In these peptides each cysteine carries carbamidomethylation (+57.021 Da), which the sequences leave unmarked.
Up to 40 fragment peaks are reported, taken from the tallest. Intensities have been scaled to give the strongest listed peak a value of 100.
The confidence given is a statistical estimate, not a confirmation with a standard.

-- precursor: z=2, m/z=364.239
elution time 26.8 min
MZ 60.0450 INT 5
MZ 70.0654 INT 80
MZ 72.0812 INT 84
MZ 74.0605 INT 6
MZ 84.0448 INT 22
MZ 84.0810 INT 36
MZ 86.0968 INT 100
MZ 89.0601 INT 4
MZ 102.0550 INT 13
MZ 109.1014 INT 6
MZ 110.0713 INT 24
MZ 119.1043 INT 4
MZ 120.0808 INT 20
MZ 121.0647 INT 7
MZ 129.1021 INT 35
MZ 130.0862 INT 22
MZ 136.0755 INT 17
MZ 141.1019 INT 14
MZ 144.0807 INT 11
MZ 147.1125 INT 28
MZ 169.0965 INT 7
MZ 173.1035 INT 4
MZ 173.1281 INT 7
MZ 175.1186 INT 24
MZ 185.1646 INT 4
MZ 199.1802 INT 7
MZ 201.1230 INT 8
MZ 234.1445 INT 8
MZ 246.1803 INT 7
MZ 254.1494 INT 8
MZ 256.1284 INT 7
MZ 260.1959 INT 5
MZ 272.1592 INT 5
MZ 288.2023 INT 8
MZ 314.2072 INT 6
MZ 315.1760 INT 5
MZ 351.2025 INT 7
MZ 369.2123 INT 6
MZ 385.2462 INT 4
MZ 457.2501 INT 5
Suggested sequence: PASILVK
Assignment confidence: moderate
Close rivals: -
Peaks accounted for:
147.11	y1
246.18	y2
169.10	b2
256.13	b3
369.21	b4
129.10	y1-18
130.09	y1-17
351.20	b4-18
141.10	a2
173.13	SI-28 internal
201.12	SI internal
254.15	ASI-18 internal
272.16	ASI internal
314.21	SIL internal
385.25	ASIL internal
60.05	imm S
70.07	imm P
72.08	imm V
84.08	imm K-17
86.10	imm L/I

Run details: The analysed material came from Schistosoma mansoni. Digestion: trypsin.